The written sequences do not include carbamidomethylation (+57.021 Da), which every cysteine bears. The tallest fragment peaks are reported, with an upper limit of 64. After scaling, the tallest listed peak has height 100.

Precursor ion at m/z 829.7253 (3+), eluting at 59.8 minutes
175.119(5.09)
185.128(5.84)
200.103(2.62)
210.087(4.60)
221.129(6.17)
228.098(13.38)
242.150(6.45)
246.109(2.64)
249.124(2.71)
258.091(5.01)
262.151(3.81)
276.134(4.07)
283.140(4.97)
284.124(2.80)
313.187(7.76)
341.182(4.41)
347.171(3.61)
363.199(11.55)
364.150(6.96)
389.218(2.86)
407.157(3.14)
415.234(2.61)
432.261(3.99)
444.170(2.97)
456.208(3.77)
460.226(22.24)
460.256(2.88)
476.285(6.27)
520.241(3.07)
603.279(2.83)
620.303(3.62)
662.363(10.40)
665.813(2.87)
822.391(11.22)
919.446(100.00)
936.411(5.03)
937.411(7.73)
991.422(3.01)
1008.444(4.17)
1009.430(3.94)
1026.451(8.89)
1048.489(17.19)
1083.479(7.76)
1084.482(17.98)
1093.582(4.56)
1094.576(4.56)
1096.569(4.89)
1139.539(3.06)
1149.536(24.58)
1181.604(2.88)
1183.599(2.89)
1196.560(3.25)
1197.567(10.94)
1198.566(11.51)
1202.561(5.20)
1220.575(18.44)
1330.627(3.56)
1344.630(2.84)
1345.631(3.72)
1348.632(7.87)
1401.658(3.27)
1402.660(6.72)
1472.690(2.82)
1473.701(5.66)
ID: GSTLNFGDYALQATEPCWITSR - confident
Mods: only the fixed ones; Molecular formula: C109H163N29O36S; Monoisotopic mass: 2486.1536 Da; Precursor error: +0.2 ppm; Matched intensity: 69%; Bonds covered: 14 of 21; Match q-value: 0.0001; From protein: Large ribosomal subunit protein uL16 (rplP, P73313); Residues: 24-45; Taxon: Synechocystis sp.
Labelled peaks:
175.119(5.09) = y1
185.128(5.84) = int. AL
200.103(2.62) = int. QA
210.087(4.60) = none
221.129(6.17) = none
228.098(13.38) = b3-H2O
242.150(6.45) = int. LQ
246.109(2.64) = b3
249.124(2.71) = none
258.091(5.01) = int. PC
262.151(3.81) = y2
276.134(4.07) = none
283.140(4.97) = none
284.124(2.80) = none
313.187(7.76) = int. ALQ
341.182(4.41) = b4-H2O
347.171(3.61) = none
363.199(11.55) = y3
364.150(6.96) = none
389.218(2.86) = none
407.157(3.14) = int. GDYA
415.234(2.61) = none
432.261(3.99) = none
444.170(2.97) = int. PCW
456.208(3.77) = b5-NH3
460.226(22.24) = y7²⁺
460.256(2.88) = none
476.285(6.27) = y4
520.241(3.07) = none
603.279(2.83) = b6-NH3
620.303(3.62) = b6
662.363(10.40) = y5
665.813(2.87) = y11-H2O²⁺
822.391(11.22) = y6
919.446(100.00) = y7
936.411(5.03) = none
937.411(7.73) = b9-H2O
991.422(3.01) = none
1008.444(4.17) = b10-H2O
1009.430(3.94) = b10-NH3
1026.451(8.89) = b10
1048.489(17.19) = y8
1083.479(7.76) = none
1084.482(17.98) = none
1093.582(4.56) = none
1094.576(4.56) = none
1096.569(4.89) = none
1139.539(3.06) = b11
1149.536(24.58) = y9
1181.604(2.88) = none
1183.599(2.89) = none
1196.560(3.25) = none
1197.567(10.94) = none
1198.566(11.51) = none
1202.561(5.20) = y10-H2O
1220.575(18.44) = y10
1330.627(3.56) = y11-H2O
1344.630(2.84) = none
1345.631(3.72) = none
1348.632(7.87) = y11
1401.658(3.27) = none
1402.660(6.72) = none
1472.690(2.82) = none
1473.701(5.66) = none

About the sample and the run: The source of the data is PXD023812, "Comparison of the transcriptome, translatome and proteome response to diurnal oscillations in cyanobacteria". Sample: Synechocystis sp. PCC 6803 substr. GT-I. Recorded for this sample: strain: PCC 6803 substrain GT-I; material: cells; medium: BG-11; setting: turbidostat photobioreactor, artificial day-night light regime, 7% CO2. Digestion protease: trypsin. The instrument was Q Exactive HF, and the fragmentation method was HCD.